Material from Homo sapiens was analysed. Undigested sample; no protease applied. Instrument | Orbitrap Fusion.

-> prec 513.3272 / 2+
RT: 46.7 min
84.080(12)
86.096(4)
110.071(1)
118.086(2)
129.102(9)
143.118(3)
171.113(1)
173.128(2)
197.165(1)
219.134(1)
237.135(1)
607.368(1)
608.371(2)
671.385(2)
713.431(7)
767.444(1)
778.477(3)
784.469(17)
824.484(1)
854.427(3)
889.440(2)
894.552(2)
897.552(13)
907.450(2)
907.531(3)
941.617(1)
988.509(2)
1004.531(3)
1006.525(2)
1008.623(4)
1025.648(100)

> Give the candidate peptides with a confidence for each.
KLAPRLSQL
Certainty: 0.99

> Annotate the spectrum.
m/z 713.431: y6
m/z 784.469: y7
m/z 897.552: y8
m/z 894.552: b8
m/z 767.444: y7-NH3
m/z 1025.648: precursor
m/z 84.080: immonium K-NH3
m/z 86.096: immonium L/I

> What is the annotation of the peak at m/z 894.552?
The peak at m/z 894.552 is assigned to b8, which represents the first 8 residues (KLAPRLSQ), charge 1+.